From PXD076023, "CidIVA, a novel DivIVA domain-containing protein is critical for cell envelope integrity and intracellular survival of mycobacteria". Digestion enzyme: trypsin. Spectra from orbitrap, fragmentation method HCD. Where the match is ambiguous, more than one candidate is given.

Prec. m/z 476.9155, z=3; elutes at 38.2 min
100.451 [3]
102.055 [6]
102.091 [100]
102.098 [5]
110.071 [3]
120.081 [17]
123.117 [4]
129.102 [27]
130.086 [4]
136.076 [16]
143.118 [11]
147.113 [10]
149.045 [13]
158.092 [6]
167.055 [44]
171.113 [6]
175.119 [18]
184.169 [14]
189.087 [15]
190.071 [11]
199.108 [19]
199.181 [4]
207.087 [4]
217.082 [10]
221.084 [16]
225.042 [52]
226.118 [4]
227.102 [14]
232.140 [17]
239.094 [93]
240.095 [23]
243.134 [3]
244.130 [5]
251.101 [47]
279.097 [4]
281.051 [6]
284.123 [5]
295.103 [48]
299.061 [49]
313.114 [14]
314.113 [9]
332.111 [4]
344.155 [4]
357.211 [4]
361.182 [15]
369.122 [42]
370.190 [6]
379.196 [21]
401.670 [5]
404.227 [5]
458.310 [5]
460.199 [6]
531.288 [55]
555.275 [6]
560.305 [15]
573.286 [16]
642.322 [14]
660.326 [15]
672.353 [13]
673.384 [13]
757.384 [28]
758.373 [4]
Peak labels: y1 (175.119); y2 (232.140); y3 (361.182); y5 (531.288); y6 (660.326); y7 (757.384); y7²⁺ (379.196); b2 (217.082); b3 (332.111); b4 (460.199); b5 (573.286); b6 (672.353); y1-NH3 (158.092); y3-NH3 (344.155); y6-H2O (642.322); y7-H2O²⁺ (370.190); b5-H2O (555.275); a2 (189.087); internal PEG (284.123); internal DKL (357.211); imm(E) (102.055)
First choice: SEDKLVPEGIEGR, 99%
Modified residues: none; Error: -0.7 ppm; Matched intensity: 26%; Backbone bonds with an ion: 10 of 12; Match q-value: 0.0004; Neutral mass: 1427.725 Da; Cleavage: one end was not made by the enzyme; Residues the ladder does not order: S1-E2, G9-I10